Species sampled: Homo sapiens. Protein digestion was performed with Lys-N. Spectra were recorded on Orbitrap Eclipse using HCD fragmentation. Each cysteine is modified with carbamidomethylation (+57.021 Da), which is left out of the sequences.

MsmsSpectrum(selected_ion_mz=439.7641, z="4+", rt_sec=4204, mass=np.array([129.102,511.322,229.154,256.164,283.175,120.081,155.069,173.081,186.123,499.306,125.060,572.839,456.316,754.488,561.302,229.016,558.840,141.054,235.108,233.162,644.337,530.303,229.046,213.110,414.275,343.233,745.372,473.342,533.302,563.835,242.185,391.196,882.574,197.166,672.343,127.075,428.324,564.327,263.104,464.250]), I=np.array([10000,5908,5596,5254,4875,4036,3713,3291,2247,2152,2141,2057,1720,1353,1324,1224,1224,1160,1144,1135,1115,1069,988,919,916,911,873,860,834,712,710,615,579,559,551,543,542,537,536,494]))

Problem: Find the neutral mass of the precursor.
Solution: 1755.027 Da, i.e. (m/z − 1.00728) × 4.

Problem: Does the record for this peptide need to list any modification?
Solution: None.

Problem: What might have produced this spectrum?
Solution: KLTIQGLKDFTPGKPL 0.99

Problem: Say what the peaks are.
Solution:
* 229.154 = y(2)+ +PL
* 414.275 = y(4)+ +GK
* 511.322 = y(5)+ +P
* 256.164 = y(5)++
* 242.185 = b(2)+ +KL
* 343.233 = b(3)+ +T
* 456.316 = b(4)+ +I
* 754.488 = b(7)+ +QGL
* 882.574 = b(8)+ +K
* 499.306 = b(9)++ +D
* 572.839 = b(10)++ +F
* 563.835 = b(10)-H2O++
* 564.327 = b(10)-NH3++
* 428.324 = a(4)+
* 186.123 = GK internal
* 235.108 = DF-CO internal
* 263.104 = DF internal
* 283.175 = PGK internal
* 391.196 = KDF internal
* 120.081 = imm. F

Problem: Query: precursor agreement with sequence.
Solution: Computed m/z 439.7646, giving -1.2 ppm error.

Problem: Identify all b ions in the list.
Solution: b2, b3, b4, b7, b8, b9 and b10.

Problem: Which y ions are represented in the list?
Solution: y2, y4 and y5.